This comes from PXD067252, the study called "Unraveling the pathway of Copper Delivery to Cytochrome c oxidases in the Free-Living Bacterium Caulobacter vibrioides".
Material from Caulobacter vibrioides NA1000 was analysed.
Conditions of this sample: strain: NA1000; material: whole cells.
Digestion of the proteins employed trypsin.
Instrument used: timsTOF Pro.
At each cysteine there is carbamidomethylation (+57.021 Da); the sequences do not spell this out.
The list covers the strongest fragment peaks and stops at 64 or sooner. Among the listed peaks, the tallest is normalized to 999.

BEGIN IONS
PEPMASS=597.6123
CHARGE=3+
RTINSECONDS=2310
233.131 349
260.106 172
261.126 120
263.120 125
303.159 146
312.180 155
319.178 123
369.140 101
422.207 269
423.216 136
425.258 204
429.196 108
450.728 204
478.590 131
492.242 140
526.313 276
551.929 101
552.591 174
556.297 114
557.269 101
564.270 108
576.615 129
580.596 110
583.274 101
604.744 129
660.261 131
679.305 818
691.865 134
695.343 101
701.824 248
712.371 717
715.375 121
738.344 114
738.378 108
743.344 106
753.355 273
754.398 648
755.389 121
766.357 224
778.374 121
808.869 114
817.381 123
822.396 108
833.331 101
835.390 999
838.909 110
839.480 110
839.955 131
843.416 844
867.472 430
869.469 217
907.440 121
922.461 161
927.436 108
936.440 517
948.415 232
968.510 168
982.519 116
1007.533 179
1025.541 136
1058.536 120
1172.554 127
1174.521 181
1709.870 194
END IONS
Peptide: M(+15.99)IGAMVDDVMGETLHR - 99%
Modified residues: oxidation on M1
Theoretical neutral mass: 1789.8161 Da
Explained intensity: 32%
Cleavages seen: 10 of 15
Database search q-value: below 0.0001
Protein match: Deoxyguanosinetriphosphate triphosphohydrolase-like protein (CCNA_02087, B8GX62)
Protein's organism: Caulobacter vibrioides
Neutral mass: 1789.815 Da
Residues the ladder does not order: G3-A4, M5-V6, D7-V9, G11-E12
Peak assignments: y7 = 843.42; y6 = 712.37; a2 = 233.13; y4 = 526.31; y7++ = 422.21; y12++ = 701.82; b9 = 948.42; y3 = 425.26; internal GAM = 260.11; y2 = 312.18; y10 = 1172.55; y5-H2O++ = 319.18; b2 = 261.13; b15++ = 808.87; internal VDDV = 429.20; y15++ = 822.40; y6-NH3 = 695.34